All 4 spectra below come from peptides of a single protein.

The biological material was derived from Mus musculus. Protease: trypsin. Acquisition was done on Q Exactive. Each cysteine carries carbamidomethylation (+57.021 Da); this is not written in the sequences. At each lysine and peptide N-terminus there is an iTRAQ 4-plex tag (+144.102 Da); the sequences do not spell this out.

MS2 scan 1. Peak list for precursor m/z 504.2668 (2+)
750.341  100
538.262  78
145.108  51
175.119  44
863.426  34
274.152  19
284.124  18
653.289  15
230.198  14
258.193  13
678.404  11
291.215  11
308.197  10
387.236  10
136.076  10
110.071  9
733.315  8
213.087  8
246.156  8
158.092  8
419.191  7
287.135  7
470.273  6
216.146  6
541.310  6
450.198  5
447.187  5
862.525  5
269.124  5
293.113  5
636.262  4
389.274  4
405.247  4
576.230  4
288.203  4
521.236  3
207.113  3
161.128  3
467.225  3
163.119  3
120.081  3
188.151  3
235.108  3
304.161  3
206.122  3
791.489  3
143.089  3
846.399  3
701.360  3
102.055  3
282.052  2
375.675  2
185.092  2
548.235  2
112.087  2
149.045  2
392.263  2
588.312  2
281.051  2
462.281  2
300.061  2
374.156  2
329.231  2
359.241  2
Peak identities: 175.119 y(1) +R; 304.161 y(2) +E; 467.225 y(3) +Y; 538.262 y(4) +A; 653.289 y(5) +D; 750.341 y(6) +P; 375.675 y(6)++; 258.193 b(1) +L; 470.273 b(3) +PD; 541.310 b(4) +A; 158.092 y(1)-NH3; 287.135 y(2)-NH3; 450.198 y(3)-NH3; 521.236 y(4)-NH3; 636.262 y(5)-NH3; 733.315 y(6)-NH3; 230.198 a(1); 185.092 internal-PD-CO; 207.113 internal-AY-CO; 213.087 internal-PD; 235.108 internal-AY; 284.124 internal-PDA; 293.113 internal-YE; 447.187 internal-PDAY; 576.230 internal-PDAYE; 102.055 imm E; 112.087 imm R-NH3; 136.076 imm Y; 145.108 intact tag
Peptide call: LPDAYER
Conf.: 0.99
Lower-ranked matches: none

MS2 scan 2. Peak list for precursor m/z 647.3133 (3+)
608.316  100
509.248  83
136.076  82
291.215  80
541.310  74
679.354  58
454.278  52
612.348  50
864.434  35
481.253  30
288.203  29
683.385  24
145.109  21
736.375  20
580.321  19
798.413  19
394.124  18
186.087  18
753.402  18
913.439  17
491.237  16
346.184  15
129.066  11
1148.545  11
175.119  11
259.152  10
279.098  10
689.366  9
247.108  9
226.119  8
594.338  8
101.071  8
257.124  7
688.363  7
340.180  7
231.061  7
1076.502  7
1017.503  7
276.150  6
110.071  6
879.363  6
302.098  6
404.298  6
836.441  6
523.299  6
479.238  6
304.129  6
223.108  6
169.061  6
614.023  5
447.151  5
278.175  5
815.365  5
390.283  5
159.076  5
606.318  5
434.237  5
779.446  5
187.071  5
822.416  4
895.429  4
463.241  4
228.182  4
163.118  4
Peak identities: 291.215 y(1) +K; 454.278 y(2) +Y; 541.310 y(3) +S; 612.348 y(4) +A; 683.385 y(5) +A; 798.413 y(6) +D; 913.439 y(7) +D; 1076.502 y(8) +Y; 259.152 b(1) +N; 346.184 b(2) +S; 509.248 b(3) +Y; 608.316 b(4) +V; 679.354 b(5) +A; 736.375 b(6) +G; 864.434 b(7) +Q; 523.299 y(3)-H2O; 594.338 y(4)-H2O; 895.429 y(7)-H2O; 491.237 b(3)-H2O; 481.253 a(3); 580.321 a(4); 836.441 a(7); 129.066 internal-AG; 159.076 internal-AS; 186.087 internal-GQ; 187.071 internal-DA; 231.061 internal-DD; 257.124 internal-AGQ; 279.098 internal-YD; 302.098 internal-DDA; 394.124 internal-YDD; 101.071 imm Q; 136.076 imm Y; 145.109 intact tag
Peptide call: NSYVAGQYDDAASYK
Conf.: 0.99
Lower-ranked matches: none

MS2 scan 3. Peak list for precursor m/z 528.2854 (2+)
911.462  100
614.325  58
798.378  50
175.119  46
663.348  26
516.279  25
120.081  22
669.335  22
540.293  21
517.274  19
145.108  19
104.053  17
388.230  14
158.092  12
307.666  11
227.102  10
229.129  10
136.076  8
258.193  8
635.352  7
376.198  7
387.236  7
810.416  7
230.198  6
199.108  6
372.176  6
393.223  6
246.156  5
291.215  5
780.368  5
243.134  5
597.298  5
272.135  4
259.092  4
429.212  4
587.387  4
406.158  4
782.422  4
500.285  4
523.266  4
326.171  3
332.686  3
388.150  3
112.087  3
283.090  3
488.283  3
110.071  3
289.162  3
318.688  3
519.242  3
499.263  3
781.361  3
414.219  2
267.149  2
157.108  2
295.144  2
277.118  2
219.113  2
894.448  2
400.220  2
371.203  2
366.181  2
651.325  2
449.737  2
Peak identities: 175.119 y(1) +R; 246.156 y(2) +A; 393.223 y(3) +F; 540.293 y(4) +F; 669.335 y(5) +E; 798.378 y(6) +E; 258.193 b(1) +L; 387.236 b(2) +E; 516.279 b(3) +E; 663.348 b(4) +F; 810.416 b(5) +F; 157.108 y(1)-H2O; 158.092 y(1)-NH3; 229.129 y(2)-NH3; 376.198 y(3)-NH3; 523.266 y(4)-NH3; 651.325 y(5)-H2O; 780.368 y(6)-H2O; 230.198 a(1); 488.283 a(3); 635.352 a(4); 782.422 a(5); 219.113 internal-FA; 259.092 internal-EE; 267.149 internal-FF-CO; 277.118 internal-EF; 295.144 internal-FF; 366.181 internal-FFA; 388.150 internal-EEF-H2O; 406.158 internal-EEF; 112.087 imm R-NH3; 120.081 imm F; 145.108 intact tag
Peptide call: LEEFFAR
Conf.: 0.99
Lower-ranked matches: none

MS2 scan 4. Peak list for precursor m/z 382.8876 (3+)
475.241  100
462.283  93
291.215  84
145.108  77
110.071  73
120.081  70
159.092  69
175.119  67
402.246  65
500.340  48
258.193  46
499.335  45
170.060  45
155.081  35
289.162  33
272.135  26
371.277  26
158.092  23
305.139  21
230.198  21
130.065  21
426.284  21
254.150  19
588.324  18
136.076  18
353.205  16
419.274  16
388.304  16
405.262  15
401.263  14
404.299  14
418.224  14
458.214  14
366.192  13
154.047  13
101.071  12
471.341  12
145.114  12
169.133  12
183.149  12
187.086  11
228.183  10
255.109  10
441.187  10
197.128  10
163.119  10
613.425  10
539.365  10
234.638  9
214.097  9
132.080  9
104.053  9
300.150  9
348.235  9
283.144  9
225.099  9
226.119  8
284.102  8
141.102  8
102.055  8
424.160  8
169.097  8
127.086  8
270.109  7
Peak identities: 175.119 y(1) +R; 289.162 y(2) +N; 475.241 y(3) +W; 588.324 y(4) +I; 258.193 b(1) +I; 405.262 b(2) +F; 462.283 b(3) +G; 158.092 y(1)-NH3; 272.135 y(2)-NH3; 458.214 y(3)-NH3; 230.198 a(1); 120.081 imm F; 159.092 imm W; 145.108 intact tag
Peptide call: IFGPIWNR
Conf.: 0.99
Lower-ranked matches: none

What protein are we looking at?
Glucose-6-phosphate 1-dehydrogenase X (G6pdx, Q00612).

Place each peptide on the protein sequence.
LEEFFAR (98-104), NSYVAGQYDDAASYK (105-119), IFGPIWNR (220-227), LPDAYER (433-439).

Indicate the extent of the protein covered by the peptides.
That is 37 of 515 residues, so 7%.